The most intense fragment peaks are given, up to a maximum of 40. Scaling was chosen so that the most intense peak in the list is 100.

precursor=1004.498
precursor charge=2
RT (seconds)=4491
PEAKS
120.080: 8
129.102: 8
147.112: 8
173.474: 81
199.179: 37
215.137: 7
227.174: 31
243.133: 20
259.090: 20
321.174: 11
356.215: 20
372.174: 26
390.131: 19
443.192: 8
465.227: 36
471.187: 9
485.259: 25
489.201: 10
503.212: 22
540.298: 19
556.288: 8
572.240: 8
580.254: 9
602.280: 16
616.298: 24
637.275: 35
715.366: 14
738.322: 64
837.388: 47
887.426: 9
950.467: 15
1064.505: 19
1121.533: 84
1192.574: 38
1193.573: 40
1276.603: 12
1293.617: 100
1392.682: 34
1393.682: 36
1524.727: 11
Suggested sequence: ILEEMVTAGNLVTGDGSSSK, likely, 75% or something unlisted, unlikely, 25%
Peak annotations:
147.112 → y(1)
321.174 → y(3)
465.227 → y(5)
580.254 → y(6)
637.275 → y(7)
738.322 → y(8)
837.388 → y(9)
950.467 → y(10)
1064.505 → y(11)
1121.533 → y(12)
1192.574 → y(13)
1293.617 → y(14)
1392.682 → y(15)
227.174 → b(2)
356.215 → b(3)
485.259 → b(4)
616.298 → b(5)
715.366 → b(6)
129.102 → y(1)-H2O
1276.603 → y(14)-NH3
199.179 → a(2)
215.137 → int LE-CO
243.133 → int LE
259.090 → int EE
372.174 → int LEE
390.131 → int EEM
489.201 → int EEMV
503.212 → int LEEM
1193.573 → y(13) M+1
1393.682 → y(15) M+1

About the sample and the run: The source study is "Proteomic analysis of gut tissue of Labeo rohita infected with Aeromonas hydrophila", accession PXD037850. Species: Labeo rohita. Recorded for this sample: material: intestine tissue; treatment: vehicle (PBS injection); time: 48 hours post infection. Peptides were produced with trypsin as the protease. MS instrument: Orbitrap Fusion | fragmentation: HCD.